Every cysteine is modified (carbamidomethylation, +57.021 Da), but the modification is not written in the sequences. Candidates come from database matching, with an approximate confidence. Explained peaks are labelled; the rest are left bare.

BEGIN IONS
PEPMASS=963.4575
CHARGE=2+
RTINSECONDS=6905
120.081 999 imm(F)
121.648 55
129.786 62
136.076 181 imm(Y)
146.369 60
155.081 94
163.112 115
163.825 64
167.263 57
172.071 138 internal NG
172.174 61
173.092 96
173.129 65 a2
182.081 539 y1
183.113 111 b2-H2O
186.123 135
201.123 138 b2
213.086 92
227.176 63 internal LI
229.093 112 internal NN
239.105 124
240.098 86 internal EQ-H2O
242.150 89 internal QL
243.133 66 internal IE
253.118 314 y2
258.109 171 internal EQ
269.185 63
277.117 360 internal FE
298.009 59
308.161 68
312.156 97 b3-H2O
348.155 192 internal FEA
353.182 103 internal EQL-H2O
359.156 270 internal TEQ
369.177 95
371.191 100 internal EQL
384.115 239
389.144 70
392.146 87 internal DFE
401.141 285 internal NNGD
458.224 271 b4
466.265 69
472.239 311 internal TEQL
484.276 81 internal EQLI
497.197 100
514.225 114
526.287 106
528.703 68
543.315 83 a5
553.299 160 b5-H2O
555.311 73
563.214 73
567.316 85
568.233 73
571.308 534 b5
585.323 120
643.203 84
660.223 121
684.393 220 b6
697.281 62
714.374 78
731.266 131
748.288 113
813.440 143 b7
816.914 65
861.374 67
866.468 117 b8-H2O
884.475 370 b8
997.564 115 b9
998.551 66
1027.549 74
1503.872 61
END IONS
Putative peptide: VTEQLIEAINNGDFEAY (99%)
Elemental formula: C85H128N20O31
Calculated mass: 1924.9054 Da
Matched intensity: 67%
Bond coverage: 9 of 16
From protein: Calcium/calmodulin-dependent protein kinase type II subunit delta (CAMK2D, Q13557)
Position in protein: 353-369
Precursor neutral mass: 1924.900 Da
Specificity: one end was not made by the enzyme

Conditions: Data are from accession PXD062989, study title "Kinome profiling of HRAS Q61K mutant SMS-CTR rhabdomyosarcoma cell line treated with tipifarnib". Species of origin: Homo sapiens. Conditions of this sample: strain: SMS-CTR; material: rhabdomyosarcoma cell line; genotype: HRAS Q61K mutant; extract: multiplexed kinase inhibitor bead enrichment. For digestion, trypsin was used. Which instrument and fragmentation? Q Exactive HF and HCD.